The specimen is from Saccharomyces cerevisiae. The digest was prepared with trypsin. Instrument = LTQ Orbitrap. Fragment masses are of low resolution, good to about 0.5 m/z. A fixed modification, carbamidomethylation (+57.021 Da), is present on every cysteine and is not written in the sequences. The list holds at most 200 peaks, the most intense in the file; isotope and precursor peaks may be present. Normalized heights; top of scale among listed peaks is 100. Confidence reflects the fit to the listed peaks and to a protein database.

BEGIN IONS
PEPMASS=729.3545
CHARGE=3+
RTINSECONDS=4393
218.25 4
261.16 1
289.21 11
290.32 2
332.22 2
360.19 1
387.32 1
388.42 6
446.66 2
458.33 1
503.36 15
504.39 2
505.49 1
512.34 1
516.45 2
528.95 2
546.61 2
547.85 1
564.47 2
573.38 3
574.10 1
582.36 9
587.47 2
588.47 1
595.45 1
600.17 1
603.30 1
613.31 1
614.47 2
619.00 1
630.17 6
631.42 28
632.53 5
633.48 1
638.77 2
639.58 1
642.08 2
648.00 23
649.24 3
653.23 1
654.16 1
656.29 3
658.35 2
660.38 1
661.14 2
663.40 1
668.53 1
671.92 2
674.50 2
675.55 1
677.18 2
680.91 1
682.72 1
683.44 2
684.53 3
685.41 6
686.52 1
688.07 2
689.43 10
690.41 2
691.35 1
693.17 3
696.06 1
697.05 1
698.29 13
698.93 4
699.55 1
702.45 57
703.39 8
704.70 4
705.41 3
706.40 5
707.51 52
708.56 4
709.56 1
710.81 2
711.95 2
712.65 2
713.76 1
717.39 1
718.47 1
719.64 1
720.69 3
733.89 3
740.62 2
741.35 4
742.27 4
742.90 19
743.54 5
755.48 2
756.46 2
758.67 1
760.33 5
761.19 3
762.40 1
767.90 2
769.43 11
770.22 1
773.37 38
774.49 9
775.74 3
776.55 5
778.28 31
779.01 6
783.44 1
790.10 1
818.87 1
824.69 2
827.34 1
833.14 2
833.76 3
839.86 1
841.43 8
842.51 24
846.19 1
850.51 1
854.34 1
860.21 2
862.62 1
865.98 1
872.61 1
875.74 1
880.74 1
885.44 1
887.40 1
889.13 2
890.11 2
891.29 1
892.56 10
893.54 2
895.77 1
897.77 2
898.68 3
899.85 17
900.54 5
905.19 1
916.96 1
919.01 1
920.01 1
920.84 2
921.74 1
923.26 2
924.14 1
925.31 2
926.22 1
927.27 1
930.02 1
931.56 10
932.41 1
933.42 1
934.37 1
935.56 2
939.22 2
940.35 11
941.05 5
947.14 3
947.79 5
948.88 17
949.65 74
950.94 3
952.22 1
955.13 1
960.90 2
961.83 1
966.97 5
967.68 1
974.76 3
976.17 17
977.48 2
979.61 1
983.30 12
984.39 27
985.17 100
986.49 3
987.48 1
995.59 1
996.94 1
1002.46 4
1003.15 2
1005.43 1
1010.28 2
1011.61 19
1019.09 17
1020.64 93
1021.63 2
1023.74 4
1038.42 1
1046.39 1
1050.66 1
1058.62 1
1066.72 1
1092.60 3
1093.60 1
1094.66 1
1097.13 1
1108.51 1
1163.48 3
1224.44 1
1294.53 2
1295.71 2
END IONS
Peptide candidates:
1. LFENEKMFFKVFNM[Oxidation]MSK | 45%
2. LFENEKMFFKVFNMM[Oxidation]SK | 25%
3. none of these | 30%
Localization is not certain.
What each peak is, assuming the first: 648.00 is y10^2+; 698.29 is b11-18^2+; 707.51 is b11^2+; 773.37 is y6; 774.49 is y6 13C; 892.56 is b7; 893.54 is b7 13C; 1011.61 is b16-18^2+; 1020.64 is b16^2+